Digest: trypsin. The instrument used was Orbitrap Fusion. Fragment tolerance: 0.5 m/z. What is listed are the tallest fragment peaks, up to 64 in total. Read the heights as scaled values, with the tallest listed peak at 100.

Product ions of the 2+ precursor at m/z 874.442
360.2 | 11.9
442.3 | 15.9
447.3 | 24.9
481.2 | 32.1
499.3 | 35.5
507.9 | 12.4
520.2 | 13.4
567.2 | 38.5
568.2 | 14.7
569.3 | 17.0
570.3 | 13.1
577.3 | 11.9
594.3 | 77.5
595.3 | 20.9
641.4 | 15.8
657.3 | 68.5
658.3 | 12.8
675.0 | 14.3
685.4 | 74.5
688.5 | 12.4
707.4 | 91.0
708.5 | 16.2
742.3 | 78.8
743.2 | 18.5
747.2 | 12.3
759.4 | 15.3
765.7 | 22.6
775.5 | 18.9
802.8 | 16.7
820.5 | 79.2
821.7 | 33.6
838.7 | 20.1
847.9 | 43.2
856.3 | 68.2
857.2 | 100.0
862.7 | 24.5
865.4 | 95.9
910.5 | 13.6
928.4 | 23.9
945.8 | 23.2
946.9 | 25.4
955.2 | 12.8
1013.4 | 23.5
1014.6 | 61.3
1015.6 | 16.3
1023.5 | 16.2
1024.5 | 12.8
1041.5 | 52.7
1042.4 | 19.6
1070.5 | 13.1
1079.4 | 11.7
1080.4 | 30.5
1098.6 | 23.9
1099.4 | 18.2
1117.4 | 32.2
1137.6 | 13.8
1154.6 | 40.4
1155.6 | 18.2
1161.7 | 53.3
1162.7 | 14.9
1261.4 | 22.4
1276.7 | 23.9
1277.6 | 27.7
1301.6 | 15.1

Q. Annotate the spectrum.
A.
  360.2 y3
  447.3 y4
  594.3 y5
  707.4 y6
  820.5 y7
  1014.6 y8
  507.9 y8^2+
  1161.7 y9
  1276.7 y10
  928.4 b7
  1041.5 b8
  1154.6 b9
  1301.6 b10
  569.3 b5-18
  910.5 b7-18
  1023.5 b8-18
  1137.6 b9-17
  865.4 prec-18^2+
  595.3 y5 isotope
  708.5 y6 isotope
  821.7 y7 isotope
  1015.6 y8 isotope
  1042.4 b8 isotope
  1155.6 b9 isotope
  1162.7 y9 isotope

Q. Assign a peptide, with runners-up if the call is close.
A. ETLQDFH(cam)LIFSNAR (very likely)

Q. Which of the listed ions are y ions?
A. y3, y4, y5, y6, y7, y8, y9 and y10.

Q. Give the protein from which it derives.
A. Transcription regulatory protein SNF2 (SNF2, P22082), residues 1615 to 1628.

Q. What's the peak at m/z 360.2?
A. The ion y3 gives the peak at m/z 360.2; it corresponds to the last 3 residues (NAR), charge 1+.